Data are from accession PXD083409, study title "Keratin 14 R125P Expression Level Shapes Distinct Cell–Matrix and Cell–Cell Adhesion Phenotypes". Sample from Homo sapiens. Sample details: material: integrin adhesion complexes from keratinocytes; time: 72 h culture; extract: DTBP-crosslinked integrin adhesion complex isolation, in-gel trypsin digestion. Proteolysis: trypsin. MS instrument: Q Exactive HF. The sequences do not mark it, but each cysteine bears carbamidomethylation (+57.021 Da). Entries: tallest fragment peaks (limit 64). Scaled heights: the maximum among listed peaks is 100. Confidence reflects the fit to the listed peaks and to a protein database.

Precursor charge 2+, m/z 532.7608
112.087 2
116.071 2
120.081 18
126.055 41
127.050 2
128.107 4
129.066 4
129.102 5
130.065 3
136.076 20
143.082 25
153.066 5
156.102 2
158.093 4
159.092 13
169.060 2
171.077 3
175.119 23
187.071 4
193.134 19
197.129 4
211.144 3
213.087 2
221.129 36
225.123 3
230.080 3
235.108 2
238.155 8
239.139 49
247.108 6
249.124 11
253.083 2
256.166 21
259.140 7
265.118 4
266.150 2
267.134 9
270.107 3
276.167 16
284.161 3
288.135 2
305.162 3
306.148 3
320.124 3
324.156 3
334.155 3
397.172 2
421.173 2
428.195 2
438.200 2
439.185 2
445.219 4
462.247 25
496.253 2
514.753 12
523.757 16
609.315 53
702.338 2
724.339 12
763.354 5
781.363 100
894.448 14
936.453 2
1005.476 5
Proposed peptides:
1) (+42.01)-QLGDFWTR [0.65]
Ions assigned: y6 at 781.363, y4 at 609.315, a1 at 143.082, y3 at 462.247, y1 at 175.119, a2 at 256.166, imm. F at 120.081, parent-H2O^2 at 523.757, y2 at 276.167, y7 at 894.448, imm. W at 159.092, y5 at 724.339, b2-NH3 at 267.134, y2-NH3 at 259.140, y6-H2O at 763.354, y3-NH3 at 445.219, y1-NH3 at 158.093, b1 at 171.077, b3-NH3 at 324.156, b2 at 284.161, internal GDF at 320.124, y4^2 at 305.162, internal FW at 334.155, imm. R-NH3 at 112.087, b4-NH3 at 439.185, b2-H2O at 266.150, b4-H2O at 438.200, internal WT at 288.135